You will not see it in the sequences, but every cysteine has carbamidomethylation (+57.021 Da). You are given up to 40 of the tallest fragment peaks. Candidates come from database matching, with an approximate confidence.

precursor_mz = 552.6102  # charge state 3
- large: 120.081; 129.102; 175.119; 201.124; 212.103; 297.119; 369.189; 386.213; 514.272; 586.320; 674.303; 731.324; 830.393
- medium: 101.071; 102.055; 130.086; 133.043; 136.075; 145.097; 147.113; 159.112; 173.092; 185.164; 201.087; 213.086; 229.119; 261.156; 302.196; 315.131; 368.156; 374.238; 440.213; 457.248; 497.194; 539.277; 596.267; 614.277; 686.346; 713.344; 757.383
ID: EGQAEVVLVGCGAPNR (confident)
PTMs: only the fixed ones
Precursor error: -0.6 ppm
Intensity explained: 65%
Taxon: Phaeodactylum tricornutum
Precursor neutral mass: 1654.809 Da
Order not shown by the fragments: E1-Q3, A4-V6, P14-N15
Peak labels: 175.119 -> y1+; 386.213 -> y3+; 457.248 -> y4+; 514.272 -> y5+; 674.303 -> y6+; 731.324 -> y7+; 830.393 -> y8+; 315.131 -> b3+; 614.277 -> b6+; 713.344 -> b7+; 369.189 -> y3-NH3+; 297.119 -> b3-H2O+; 368.156 -> b4-H2O+; 497.194 -> b5-H2O+; 596.267 -> b6-H2O+; 102.055 -> a1+; 173.092 -> int AE-CO; 201.087 -> int AE; 201.124 -> int EV-CO; 212.103 -> int PN; 229.119 -> int EV; 101.071 -> imm. Q; 133.043 -> imm. C(cam)

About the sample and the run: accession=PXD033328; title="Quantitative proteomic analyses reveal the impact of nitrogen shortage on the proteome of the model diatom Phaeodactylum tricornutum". The material is from Phaeodactylum tricornutum. Experimental condition: strain: Pt1 CCMP2561; material: cells; time: 7 days. The digestion used trypsin. Acquisition: HCD on Q Exactive HF.